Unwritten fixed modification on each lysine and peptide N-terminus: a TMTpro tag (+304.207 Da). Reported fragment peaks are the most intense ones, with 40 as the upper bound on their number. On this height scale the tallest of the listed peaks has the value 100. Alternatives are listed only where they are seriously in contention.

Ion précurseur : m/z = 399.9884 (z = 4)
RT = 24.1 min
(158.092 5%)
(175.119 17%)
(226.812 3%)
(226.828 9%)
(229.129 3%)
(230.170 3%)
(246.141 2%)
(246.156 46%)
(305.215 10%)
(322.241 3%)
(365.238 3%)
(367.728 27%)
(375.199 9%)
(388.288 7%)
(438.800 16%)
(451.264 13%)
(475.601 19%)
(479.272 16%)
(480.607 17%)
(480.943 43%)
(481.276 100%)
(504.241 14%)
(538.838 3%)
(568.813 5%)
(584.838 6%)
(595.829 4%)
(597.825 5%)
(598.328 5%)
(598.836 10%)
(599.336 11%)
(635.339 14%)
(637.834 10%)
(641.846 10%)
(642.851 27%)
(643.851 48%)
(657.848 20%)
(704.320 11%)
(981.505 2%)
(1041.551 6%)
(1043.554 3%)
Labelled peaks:
  175.12 y1 +R
  246.16 y2 +A
  375.20 y3 +E
  504.24 y4 +E
  704.32 y6 +AE
  568.81 y7 2+ +K
  365.24 b4 3+
  451.26 b6 3+ +EE
  158.09 y1-NH3
  229.13 y2-NH3
  438.80 b2-NH3 2+
  538.84 b4-NH3 2+
  305.22 cleaved tag
Putative IDs: {"RKAEEEAR": 0.99}
Modified residues: only the fixed ones
Error: +0.3 ppm
Backbone bonds with an ion: 6 of 7
Measured neutral mass: 1595.924 Da
Stretches of unproven order: A3-E4

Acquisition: The digesting enzyme was trypsin. What were the spectra measured on? Orbitrap Fusion Lumos.